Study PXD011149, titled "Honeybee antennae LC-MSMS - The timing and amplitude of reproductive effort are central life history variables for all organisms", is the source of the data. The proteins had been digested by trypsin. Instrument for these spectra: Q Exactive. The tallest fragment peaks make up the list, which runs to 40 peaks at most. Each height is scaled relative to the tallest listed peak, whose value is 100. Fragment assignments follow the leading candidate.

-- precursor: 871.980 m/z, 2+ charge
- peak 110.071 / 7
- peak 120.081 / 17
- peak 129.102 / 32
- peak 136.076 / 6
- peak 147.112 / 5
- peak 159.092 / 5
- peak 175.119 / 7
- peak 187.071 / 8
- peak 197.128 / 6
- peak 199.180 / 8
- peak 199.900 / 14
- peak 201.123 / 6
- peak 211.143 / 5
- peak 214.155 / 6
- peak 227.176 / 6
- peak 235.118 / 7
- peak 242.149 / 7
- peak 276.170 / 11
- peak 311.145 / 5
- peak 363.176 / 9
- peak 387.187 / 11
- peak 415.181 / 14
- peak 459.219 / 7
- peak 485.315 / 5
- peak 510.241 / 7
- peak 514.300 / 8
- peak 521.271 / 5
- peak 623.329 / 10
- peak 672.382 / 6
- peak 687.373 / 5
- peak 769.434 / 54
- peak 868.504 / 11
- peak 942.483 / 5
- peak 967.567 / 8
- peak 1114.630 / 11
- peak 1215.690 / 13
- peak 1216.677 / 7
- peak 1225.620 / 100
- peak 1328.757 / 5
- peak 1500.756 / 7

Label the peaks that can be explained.
y1 at 147.112, y5 at 672.382, y6 at 769.434, y7 at 868.504, y8 at 967.567, y9 at 1114.630, y10 at 1215.690, b2 at 187.071, b4 at 415.181, y1-H2O at 129.102, a4 at 387.187, internal-PHQ at 363.176, internal-PHQF at 510.241, internal-PHQFI at 623.329, H immonium at 110.071, F immonium at 120.081

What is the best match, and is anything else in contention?
DADILTFVVPHQFIK
P(correct): 99%

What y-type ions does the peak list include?
y1, y5, y6, y7, y8, y9 and y10.

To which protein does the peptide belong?
Glycerol-3-phosphate dehydrogenase [NAD(+)] (726445, A0A7M7MN83), residues 86 to 100 (shared; other genes: 1).

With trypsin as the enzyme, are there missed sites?
No site was missed.